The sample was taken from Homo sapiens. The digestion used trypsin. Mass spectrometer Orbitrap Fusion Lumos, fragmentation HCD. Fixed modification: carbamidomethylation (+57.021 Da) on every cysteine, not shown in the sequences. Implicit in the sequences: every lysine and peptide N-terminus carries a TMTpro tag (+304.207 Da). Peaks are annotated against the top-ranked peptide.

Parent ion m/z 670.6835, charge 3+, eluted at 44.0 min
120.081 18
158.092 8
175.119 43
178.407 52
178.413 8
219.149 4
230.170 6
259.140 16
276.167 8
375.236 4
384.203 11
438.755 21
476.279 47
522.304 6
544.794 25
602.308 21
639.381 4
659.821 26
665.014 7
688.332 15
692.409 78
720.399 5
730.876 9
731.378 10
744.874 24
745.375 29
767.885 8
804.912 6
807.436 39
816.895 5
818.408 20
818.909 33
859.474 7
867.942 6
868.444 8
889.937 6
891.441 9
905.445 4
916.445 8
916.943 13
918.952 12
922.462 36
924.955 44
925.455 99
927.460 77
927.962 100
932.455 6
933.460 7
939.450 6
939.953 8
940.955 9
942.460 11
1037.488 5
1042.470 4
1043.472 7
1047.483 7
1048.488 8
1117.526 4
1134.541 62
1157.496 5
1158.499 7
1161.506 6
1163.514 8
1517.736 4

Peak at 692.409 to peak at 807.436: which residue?
Subtraction gives 115.027, which matches the residue mass of aspartate (D) (115.027).

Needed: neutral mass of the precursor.
By the relation M = (m/z − 1.00728) × 3, M is 2009.029 Da.

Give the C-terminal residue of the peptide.
That is arginine (R).

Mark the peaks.
y_1 175.12; y_2 276.17; y_3 375.24; y_4 522.30; y_6 692.41; y_7 807.44; y_8 922.46; y_9 1037.49; y_10 1134.54; y_13^2 767.89; b_2 476.28; b_4 720.40; b_5^2 438.76; b_7^2 544.79; b_8^2 602.31; b_9^2 659.82; b_10^2 688.33; b_11^2 744.87; b_12^2 818.41; b_13^2 867.94; y_1-17 158.09; y_2-17 259.14; y_10-17 1117.53; y_13-17 1517.74; b_5-17 859.47; p-17^3 665.01; immonium F 120.08; b_11^2 iso1 745.38; b_12^2 iso1 818.91; b_13^2 iso1 868.44

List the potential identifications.
GNPFRPDDDGIFVTR (very strong)